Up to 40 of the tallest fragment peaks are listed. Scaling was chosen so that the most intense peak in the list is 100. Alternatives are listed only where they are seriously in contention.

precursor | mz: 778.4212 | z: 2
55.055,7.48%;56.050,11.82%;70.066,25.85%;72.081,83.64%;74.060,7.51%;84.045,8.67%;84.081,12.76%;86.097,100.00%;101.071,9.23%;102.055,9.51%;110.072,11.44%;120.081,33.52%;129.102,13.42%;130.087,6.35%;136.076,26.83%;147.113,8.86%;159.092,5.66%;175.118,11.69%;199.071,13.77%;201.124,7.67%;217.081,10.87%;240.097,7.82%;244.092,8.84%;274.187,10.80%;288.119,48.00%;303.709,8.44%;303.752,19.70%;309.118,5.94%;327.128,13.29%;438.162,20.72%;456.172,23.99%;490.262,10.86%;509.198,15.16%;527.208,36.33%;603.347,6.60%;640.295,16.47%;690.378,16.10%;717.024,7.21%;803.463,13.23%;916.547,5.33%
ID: (pyro)-QQSEAIILSLSEVR
Match probability: 99%
Other contenders: nothing close
Mods: cyclisation to pyroglutamate on the N-terminus
Chemical formula: C67H114N18O24
Calculated mass: 1554.8253 Da
Error: +1.6 ppm
Matched intensity: 70%
Bonds covered: 11 of 13
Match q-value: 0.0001
Order taken from the database: Q1-Q2, S11-E12
Interpreted peaks:
175.118 y1
274.187 y2
490.262 y4
603.347 y5
690.378 y6
803.463 y7
916.547 y8
240.097 b2
327.128 b3
456.172 b4
527.208 b5
640.295 b6
309.118 b3-H2O
438.162 b4-H2O
509.198 b5-H2O
84.045 a1
199.071 int(SE-H2O)
201.124 int(LS)
217.081 int(SE)
288.119 int(SEA)
72.081 immonium V
86.097 immonium L/I
101.071 immonium Q
102.055 immonium E

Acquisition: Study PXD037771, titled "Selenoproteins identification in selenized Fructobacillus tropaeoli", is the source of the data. Organism(s): Fructobacillus tropaeoli. Proteolysis was carried out with trypsin. The instrument was Q Exactive HF, and the fragmentation method was HCD.